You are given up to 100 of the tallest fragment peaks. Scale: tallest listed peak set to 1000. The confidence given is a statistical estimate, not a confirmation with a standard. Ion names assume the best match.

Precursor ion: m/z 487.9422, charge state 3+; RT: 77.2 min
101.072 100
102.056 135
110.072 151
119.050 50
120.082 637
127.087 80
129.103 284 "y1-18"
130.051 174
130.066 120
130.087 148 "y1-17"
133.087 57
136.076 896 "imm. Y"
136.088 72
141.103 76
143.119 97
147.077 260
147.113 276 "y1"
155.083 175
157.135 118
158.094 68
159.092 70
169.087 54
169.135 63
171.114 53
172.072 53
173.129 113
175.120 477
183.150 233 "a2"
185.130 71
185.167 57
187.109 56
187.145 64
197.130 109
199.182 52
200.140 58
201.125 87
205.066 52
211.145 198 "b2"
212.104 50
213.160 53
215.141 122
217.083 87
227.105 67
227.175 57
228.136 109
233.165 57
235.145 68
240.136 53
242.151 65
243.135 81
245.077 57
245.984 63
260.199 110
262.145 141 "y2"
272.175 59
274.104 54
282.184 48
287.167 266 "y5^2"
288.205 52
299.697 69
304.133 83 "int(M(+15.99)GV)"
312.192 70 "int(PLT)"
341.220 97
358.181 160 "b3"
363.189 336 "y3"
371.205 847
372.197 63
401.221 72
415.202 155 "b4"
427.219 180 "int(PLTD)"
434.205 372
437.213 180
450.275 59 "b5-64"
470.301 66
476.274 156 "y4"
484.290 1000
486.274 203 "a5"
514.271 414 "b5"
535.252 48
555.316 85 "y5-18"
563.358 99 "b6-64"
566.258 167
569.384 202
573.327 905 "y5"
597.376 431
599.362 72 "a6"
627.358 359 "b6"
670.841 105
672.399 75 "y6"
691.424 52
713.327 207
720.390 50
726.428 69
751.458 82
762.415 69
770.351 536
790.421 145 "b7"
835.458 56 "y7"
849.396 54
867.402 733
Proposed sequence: PLM(+15.99)GVIYVPLTDK
Probability correct: 99%
Lower-ranked matches: none found
Calculated monoisotopic mass: 1460.7949 Da
Explained intensity: 36%
Bonds covered: 11 of 12
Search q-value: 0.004
Protein: Protein-L-isoaspartate(D-aspartate) O-methyltransferase (PCMT1, P22061)
Order not fixed by the main ion series: P1-L2

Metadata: Sample source (organism): Homo sapiens. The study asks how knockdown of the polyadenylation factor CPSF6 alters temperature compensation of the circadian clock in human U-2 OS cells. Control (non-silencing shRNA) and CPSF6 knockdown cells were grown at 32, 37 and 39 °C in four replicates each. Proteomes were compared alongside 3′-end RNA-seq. Sample details: strain: U-2 OS; material: cells. Protease used: trypsin. The measurements used Q Exactive HF as the mass spectrometer and HCD for fragmentation.